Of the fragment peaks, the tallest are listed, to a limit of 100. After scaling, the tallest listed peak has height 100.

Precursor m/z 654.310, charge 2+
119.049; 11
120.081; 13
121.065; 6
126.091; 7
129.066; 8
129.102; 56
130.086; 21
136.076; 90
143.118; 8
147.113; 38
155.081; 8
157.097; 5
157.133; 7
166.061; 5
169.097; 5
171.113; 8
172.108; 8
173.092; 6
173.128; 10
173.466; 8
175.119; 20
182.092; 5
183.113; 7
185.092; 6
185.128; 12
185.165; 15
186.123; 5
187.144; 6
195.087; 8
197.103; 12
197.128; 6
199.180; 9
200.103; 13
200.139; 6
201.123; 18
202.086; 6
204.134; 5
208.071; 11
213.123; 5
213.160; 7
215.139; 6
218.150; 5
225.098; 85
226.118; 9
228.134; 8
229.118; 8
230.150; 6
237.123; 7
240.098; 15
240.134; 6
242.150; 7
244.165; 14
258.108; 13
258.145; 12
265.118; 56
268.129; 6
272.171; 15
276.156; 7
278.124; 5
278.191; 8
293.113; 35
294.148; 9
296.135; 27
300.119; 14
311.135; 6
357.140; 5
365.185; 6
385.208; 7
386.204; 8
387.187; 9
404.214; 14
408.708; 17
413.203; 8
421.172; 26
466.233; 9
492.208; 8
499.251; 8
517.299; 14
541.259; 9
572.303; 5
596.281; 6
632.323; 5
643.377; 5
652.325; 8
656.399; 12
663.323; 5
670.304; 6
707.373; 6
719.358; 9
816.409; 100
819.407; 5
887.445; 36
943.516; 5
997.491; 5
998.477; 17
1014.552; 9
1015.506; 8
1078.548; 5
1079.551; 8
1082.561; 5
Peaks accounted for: 816.41: y7; 136.08: immonium Y; 265.12: a2; 129.10: y1-H2O; 147.11: y1; 887.45: y8; 293.11: b2; 421.17: b3; 130.09: y1-NH3; 201.12: DI-CO internal; 408.71: y7²⁺; 998.48: y9-NH3; 240.10: EQ-H2O internal; 517.30: y4; 404.21: y3; 300.12: PSD internal; 200.10: QA internal; 258.11: EQ internal; 258.15: y2-H2O; 719.36: y6; 387.19: y3-NH3; 541.26: PSDIQ internal; 172.11: QA-CO internal; 492.21: b4; 229.12: DI internal; 413.20: PSDI internal; 499.25: y9-H2O²⁺; 386.20: y3-H2O; 1015.51: y9; 242.15: IQ internal; 276.16: y2; 670.30: PSDIQE internal; 185.09: PS internal; 169.10: AP internal; 157.10: PS-CO internal; 997.49: y9-H2O; 632.32: y5
Plausible peptides:
1. YEQAPSDIQEK [0.99]
Chemical formula: C56H86N14O22; Matched intensity: 56%

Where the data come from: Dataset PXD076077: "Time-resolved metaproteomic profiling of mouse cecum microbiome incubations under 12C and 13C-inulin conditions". Digestion: trypsin. The fragmentation method was HCD, and the measurements were made on Orbitrap Fusion.